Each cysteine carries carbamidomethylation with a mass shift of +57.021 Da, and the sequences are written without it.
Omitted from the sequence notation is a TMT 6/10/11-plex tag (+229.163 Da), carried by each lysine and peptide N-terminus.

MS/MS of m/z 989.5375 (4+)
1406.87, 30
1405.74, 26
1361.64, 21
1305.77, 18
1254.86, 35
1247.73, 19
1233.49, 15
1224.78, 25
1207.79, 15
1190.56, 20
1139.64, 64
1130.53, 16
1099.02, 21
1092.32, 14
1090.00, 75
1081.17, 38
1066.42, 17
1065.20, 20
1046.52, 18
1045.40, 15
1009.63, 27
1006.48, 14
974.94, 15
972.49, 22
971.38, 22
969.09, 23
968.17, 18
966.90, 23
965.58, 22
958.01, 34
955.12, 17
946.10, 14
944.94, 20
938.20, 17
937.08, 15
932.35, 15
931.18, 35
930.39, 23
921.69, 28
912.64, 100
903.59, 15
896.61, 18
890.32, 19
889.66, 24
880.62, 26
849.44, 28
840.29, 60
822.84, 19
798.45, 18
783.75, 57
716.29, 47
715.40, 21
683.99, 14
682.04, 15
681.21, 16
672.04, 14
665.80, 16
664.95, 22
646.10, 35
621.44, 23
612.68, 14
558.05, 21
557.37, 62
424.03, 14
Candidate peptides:
#1 YNDLNPVGMGAFGLVCSATDTLTSQPVAIKK (secure)
Formula: C167[13C]12H291N40[15N]3O52S2
Mass error: +0.1 ppm
Bonds covered: 13 of 30
Residues the ladder does not order: Y1-N5, P6-V7, G8-M9, F12-L14, S17-T19, D20-T23, P26-A28, I29-K31
Explained peaks:
424.03 y3(2+)
557.37 y6(2+)
621.44 y7(2+)
646.10 b10(2+)
664.95 y8(2+)
849.44 b5
889.66 b15(2+)
1009.63 y15(2+)
1045.40 b7
1090.00 y16(2+) or b19-H2O(2+)
1099.02 b19(2+)
1139.64 y17(2+)
1233.49 b9
1254.86 b22-H2O(2+)
1361.64 b11

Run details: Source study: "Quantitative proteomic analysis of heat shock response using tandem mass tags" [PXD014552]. The biological source of the sample is Saccharomyces cerevisiae. Yeast proteome changes during the heat shock response were quantified with TMT 2-plex labelling to assess the precision of peptide-level quantitation using multinotch MS3. Each labelled mix combines two conditions, was fractionated by basic-pH reversed-phase chromatography, and was analysed as a series of fractions; three such experiments were run. Fragment tolerance: 0.5 m/z.